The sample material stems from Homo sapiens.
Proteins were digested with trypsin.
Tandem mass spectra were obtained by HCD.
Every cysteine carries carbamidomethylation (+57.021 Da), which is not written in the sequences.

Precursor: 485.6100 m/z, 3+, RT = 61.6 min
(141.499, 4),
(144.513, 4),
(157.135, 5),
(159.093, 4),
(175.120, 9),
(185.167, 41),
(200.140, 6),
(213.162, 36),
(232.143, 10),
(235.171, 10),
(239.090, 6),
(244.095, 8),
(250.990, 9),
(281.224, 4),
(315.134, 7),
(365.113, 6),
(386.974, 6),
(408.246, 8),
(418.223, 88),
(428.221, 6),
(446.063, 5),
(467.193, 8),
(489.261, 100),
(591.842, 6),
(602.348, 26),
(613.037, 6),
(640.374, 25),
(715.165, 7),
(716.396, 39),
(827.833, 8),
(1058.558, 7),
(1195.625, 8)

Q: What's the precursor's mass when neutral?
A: That works out to 1453.808 Da: (m/z − 1.00728) × 3.

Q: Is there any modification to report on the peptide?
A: Nope.

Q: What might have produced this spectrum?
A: VLLAGADVNLAWGR
Confidence: confident, 99%
Other candidates: none in contention

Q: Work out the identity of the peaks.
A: 175.120 = y1; 232.143 = y2; 418.223 = y3; 489.261 = y4; 602.348 = y5; 716.396 = y6; 1058.558 = y10; 213.162 = b2; 640.374 = b7; 185.167 = a2; 244.095 = internal GAD; 315.134 = internal AGAD; 159.093 = W immonium

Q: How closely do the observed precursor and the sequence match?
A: The m/z calculates to 485.6087, so the error is +2.8 ppm.